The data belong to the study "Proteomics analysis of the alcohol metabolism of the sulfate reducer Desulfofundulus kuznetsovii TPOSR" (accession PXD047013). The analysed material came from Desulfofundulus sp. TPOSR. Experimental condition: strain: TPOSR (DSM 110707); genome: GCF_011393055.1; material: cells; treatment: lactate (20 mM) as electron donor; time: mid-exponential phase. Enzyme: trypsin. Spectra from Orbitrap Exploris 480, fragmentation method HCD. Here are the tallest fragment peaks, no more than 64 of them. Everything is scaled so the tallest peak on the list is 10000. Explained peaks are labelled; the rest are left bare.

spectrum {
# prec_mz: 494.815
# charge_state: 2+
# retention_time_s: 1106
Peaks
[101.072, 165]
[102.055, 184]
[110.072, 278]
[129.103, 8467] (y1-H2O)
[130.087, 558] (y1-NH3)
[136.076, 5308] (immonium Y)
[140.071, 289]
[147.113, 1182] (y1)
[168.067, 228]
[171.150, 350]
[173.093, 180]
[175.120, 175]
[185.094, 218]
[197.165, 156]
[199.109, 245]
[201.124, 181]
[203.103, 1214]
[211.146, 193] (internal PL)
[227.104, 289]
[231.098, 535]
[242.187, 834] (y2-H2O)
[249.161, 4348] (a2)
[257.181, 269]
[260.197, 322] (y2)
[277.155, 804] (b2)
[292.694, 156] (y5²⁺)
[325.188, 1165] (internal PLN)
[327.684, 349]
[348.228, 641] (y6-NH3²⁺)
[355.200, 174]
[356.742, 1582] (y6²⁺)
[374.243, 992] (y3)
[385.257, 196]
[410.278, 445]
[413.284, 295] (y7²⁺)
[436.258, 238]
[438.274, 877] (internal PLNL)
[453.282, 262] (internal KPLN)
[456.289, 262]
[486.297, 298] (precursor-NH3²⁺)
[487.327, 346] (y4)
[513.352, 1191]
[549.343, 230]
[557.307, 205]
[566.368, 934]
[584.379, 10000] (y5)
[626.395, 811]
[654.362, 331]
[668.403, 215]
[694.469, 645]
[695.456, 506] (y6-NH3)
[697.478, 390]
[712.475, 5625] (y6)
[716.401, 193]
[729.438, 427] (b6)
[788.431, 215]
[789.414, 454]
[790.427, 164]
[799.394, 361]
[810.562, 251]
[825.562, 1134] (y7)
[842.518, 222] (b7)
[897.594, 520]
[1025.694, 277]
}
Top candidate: YLKPLNLK
Conf.: confident
Mods: none
Elemental formula: C48H81N11O11
Calculated mass: 987.6117 Da
Intensity explained: 77%
Backbone bonds with an ion: 7 of 7
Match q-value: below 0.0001
Precursor neutral mass: 987.615 Da